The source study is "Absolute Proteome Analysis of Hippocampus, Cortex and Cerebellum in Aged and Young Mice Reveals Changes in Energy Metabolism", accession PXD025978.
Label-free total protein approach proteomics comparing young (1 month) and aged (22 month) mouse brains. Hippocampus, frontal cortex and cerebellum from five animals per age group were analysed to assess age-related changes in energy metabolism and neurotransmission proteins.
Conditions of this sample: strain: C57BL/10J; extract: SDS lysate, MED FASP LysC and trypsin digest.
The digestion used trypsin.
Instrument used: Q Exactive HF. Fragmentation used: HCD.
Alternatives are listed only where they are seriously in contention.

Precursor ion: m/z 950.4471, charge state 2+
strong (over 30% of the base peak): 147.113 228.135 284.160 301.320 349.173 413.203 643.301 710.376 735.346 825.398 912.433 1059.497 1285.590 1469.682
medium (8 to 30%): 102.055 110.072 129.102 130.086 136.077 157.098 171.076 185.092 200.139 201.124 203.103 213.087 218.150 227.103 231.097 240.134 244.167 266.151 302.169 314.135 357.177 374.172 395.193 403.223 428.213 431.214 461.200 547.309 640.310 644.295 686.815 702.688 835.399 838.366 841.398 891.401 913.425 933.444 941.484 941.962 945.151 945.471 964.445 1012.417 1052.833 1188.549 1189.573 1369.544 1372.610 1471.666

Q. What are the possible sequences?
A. LSTEPSPEFSN(deam)YSEIAK
Confidence: firm, 98%

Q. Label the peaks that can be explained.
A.
102.06 imm E
129.10 y1-H2O
130.09 y1-NH3
136.08 imm Y
147.11 y1
157.10 int PS-CO
185.09 int PS
200.14 y2-H2O
201.12 b2
203.10 int TE-CO
213.09 int TE-H2O
218.15 y2
227.10 int EP
231.10 int TE
284.16 b3-H2O
302.17 b3
314.14 int EPS
374.17 int PEF
413.20 b4-H2O
431.21 b4
461.20 int SPEF
547.31 y5
643.30 y11^2
686.82 y12^2
710.38 y6
735.35 y13^2
825.40 y7
841.40 b8
912.43 y8
1059.50 y9
1188.55 y10
1285.59 y11
1372.61 y12
1469.68 y13

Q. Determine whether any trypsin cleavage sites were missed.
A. It has none.

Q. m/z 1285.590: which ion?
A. The peak at m/z 1285.590 is the ion y11, which here means the last 11 residues (PEFSNYSEIAK), charge 1+.